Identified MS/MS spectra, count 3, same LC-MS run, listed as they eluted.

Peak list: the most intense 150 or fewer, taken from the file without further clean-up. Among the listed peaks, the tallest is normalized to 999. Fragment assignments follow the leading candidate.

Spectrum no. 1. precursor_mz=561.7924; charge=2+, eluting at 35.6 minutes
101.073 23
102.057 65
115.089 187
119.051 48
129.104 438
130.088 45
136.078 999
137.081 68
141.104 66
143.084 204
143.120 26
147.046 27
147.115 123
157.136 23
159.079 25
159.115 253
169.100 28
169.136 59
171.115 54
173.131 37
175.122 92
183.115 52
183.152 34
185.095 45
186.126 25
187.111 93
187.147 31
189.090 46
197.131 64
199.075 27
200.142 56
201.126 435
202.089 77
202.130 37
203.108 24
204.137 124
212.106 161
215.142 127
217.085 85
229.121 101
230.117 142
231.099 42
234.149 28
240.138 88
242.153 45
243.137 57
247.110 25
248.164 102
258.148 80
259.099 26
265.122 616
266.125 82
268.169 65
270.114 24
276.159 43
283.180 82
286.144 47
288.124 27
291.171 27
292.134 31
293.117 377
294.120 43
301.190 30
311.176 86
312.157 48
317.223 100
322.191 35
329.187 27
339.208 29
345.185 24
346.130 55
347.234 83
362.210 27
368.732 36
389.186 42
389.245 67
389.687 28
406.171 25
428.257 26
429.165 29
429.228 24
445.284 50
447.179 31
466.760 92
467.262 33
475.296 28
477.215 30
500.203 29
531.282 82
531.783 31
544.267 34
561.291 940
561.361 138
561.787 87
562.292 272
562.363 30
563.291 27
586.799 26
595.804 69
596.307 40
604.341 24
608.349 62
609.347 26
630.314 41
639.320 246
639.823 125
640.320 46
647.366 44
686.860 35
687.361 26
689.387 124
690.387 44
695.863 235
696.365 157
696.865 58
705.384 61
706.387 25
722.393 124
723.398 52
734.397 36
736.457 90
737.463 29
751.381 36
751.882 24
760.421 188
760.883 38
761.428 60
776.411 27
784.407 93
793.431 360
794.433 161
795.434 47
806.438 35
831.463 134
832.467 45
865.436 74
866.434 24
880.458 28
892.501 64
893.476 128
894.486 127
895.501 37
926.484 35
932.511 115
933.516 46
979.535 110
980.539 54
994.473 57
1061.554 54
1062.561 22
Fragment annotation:
102.057 imm. E
175.122 y1
240.138 b2-H2O
258.148 b2
322.191 y2
389.186 b3
647.366 y5
734.397 y6
865.436 y7
866.434 y7 M+1
994.473 y8
Matches:
1. KEMSPVEFR - probable, 90%
Formula: C49H79N13O15S
Explained intensity: 5%
Neutral mass: 1121.570 Da
Residues the ladder does not order: P5-E7

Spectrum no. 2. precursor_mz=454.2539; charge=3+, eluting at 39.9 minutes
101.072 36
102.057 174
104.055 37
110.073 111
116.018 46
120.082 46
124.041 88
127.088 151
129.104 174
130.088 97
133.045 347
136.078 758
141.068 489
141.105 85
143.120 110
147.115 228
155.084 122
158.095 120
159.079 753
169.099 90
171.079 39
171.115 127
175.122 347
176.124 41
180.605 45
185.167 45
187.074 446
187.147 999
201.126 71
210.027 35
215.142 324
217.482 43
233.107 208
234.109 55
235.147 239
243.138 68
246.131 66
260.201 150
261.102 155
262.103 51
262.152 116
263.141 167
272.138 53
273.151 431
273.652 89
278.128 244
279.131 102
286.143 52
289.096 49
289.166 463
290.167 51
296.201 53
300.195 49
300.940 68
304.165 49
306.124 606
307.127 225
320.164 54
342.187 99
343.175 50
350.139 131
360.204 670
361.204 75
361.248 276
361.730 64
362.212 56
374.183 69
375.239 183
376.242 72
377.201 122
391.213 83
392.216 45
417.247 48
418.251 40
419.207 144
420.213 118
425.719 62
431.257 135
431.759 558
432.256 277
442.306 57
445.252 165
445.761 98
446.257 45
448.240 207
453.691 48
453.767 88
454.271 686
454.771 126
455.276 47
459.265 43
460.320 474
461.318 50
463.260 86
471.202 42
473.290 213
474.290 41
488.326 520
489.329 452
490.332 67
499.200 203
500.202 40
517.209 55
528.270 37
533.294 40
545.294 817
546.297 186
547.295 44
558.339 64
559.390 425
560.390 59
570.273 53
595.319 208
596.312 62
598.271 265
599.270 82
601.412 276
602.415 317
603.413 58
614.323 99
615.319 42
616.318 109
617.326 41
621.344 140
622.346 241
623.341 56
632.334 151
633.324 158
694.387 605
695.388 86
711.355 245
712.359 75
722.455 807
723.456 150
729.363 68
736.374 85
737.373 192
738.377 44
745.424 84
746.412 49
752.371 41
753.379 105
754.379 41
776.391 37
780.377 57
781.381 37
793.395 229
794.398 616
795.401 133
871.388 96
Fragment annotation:
104.055 imm. M
158.095 y1-NH3
175.122 y1
176.124 y1 M+1
273.151 b5++
273.652 b5++ M+1
377.201 y3
448.240 y4
528.270 b5-NH3
545.294 b5
546.297 b5 M+1
614.323 b6-H2O
616.318 y6
617.326 y6 M+1
632.334 b6
745.424 b7
Matches:
1. SKDITSIAPAMAR - probable, 90%
Formula: C57H101N17O19S
Explained intensity: 11%
Neutral mass: 1359.740 Da
Residues the ladder does not order: S1-T5, A8-P9, M11-A12

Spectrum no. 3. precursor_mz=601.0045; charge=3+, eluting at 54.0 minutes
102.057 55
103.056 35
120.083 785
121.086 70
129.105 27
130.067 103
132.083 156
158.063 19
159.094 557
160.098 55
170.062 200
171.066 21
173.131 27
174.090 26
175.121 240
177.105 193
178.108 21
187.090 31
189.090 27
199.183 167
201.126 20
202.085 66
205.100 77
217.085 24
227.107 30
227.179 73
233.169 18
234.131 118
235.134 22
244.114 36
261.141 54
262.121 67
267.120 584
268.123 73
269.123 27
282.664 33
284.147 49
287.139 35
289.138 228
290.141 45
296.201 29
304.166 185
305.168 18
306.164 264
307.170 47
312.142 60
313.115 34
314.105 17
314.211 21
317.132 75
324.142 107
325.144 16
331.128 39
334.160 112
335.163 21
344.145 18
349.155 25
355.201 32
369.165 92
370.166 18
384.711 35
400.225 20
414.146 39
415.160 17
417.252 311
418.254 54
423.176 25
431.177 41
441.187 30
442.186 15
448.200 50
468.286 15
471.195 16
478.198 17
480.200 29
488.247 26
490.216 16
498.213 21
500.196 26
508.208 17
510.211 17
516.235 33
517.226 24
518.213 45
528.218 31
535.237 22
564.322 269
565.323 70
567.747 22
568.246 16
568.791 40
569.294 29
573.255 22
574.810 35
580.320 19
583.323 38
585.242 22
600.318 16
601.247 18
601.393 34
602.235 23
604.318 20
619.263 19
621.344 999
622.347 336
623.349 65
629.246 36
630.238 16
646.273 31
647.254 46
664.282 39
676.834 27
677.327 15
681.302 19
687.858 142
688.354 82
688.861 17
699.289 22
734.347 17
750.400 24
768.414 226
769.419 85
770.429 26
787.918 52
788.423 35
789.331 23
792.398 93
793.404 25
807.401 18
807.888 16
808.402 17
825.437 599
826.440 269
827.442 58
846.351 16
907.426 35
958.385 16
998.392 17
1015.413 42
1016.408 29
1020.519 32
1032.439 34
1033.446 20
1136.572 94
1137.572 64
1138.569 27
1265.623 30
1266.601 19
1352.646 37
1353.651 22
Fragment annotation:
102.057 imm. E
175.121 y1
199.183 a2
227.179 b2
296.201 b3-H2O
314.211 b3
574.810 y9++
580.320 y4
687.858 y11++
688.354 y11++ M+1
688.861 y11++ M+2
787.918 y13++
788.423 y13++ M+1
792.398 y6
793.404 y6 M+1
907.426 y7
1020.519 y8
Matches:
1. IISLPEKLDPDEYIR - probable, 85%
2. another sequence or form - outside chance, 15%
Formula: C82H133N19O26
Explained intensity: 10%
Neutral mass: 1799.992 Da
Residues the ladder does not order: P5-E6, P10-D11, E12-I14

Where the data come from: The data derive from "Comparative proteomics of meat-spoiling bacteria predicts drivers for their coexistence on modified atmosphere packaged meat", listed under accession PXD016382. Recorded for this sample: material: bacterial cells; medium: meat simulation medium; time: exponential growth phase. Digestion: trypsin. Note that the data were acquired on Q Exactive HF-X with HCD fragmentation.